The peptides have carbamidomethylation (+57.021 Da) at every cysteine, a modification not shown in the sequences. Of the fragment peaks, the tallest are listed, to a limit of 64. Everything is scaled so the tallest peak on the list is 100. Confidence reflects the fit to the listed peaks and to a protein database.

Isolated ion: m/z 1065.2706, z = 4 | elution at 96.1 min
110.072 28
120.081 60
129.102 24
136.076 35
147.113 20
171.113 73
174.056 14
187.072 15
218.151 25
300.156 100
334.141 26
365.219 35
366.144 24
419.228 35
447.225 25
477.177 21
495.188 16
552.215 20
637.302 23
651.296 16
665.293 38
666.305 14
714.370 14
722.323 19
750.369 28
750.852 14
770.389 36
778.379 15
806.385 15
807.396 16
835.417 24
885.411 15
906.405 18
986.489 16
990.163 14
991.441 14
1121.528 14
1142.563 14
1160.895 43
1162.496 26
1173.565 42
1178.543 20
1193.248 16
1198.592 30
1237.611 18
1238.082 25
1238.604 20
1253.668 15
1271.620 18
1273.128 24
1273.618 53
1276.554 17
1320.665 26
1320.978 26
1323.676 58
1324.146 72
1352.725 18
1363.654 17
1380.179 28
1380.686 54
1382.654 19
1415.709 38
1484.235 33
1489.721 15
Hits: {"LGEFW(diox)LGNDNIHALTAQGTSELRVDLVDFEDNYQFAK": "probable, 90%"}
Error: +5.7 ppm
Explained intensity: 59%
Bond coverage: 18 of 36
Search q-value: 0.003
Protein match: Ficolin-2 (FCN2, Q15485)
Species: Homo sapiens
Neutral mass: 4257.053 Da
Order not shown by the fragments: L1-G2, G7-I11, L14-T15, G18-E21, L22-V27, D28-E30, N32-Q34
Annotation:
110.072: imm(H)
120.081: imm(F)
129.102: y1-H2O
136.076: imm(Y)
147.113: y1
171.113: b2
187.072: int GE
218.151: y2
300.156: b3
334.141: int GEF
365.219: y3
366.144: int FW(diox)
419.228: a4
447.225: b4
477.177: int EFW(diox)-H2O
495.188: int EFW(diox)
637.302: a5
665.293: b5
770.389: y6
778.379: b6
885.411: y7
986.489: y16++
1160.895: y31+++
1173.565: y20++
1198.592: y32+++
1237.611: y21++
1273.128: y22++
1276.554: y10
1380.179: y24++
1380.686: y24++ 13C
1415.709: y25++
1484.235: y26++

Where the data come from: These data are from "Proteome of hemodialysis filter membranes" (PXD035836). Organism of origin: Homo sapiens. Recorded for this sample: material: hemodialysis membrane eluate; clinical group: end stage renal disease; treatment: hemodialysis; extract: chaotropic buffer elution; time: day 5; method: Orbitrap Exploris 480 with FAIMS. The peptides come from proteins digested with trypsin. Fragmentation | HCD.